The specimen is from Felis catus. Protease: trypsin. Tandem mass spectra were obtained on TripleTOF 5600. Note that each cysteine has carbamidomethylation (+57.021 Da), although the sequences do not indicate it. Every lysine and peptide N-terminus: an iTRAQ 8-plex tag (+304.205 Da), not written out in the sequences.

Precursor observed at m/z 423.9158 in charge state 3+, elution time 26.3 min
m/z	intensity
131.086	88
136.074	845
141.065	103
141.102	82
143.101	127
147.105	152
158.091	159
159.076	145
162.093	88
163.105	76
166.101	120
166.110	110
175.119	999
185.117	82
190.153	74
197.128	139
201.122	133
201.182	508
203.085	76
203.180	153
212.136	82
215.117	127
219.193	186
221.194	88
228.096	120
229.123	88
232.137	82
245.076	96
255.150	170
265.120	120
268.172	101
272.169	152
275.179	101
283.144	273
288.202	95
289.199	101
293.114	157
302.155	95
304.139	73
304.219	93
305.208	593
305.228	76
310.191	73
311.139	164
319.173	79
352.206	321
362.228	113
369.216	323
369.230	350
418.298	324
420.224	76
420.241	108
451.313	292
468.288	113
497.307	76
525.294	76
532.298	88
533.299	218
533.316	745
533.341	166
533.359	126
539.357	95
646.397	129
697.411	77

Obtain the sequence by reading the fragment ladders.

The precursor sits at m/z 423.9158 with charge 3+, so the neutral mass is 1268.726 Da.

From the C-terminus, the y series, with water plus one proton (19.018) as its origin:
y1 175.119: +156.101 = R
y2 232.137: +57.018 = G
y3 319.173: +87.036 = S
y5 533.299: +214.126 = tentatively L/I + T, order unknown
y6 646.397: +113.098 = L/I
Remainder from the last y ion to MH+: 623.34 = residues not identified by this step

Reading the b ions from the N-terminus, with a proton (1.007) as the start:
b1 362.228: +361.221 = G with the terminal +304.21
b2 525.294: +163.066 = Y

The complement of y 646.397 lies 99.05 from b 525.294: V

Result: GYVL(214.126 Da)SGR, incomplete where a mass is shown. I and L are not distinguished.

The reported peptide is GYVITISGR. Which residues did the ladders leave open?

- TI: calculated 214.132, observed 214.126
Calculated mass 1268.740 Da; observed 1268.726 Da.

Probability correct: 0.90
Assigned peaks:
136.074 immonium Y
158.091 y1-NH3
175.119 y1
215.117 y2-NH3
232.137 y2
305.208 cleaved tag
319.173 y3
362.228 b1
497.307 a2
525.294 b2
533.299 y5
646.397 y6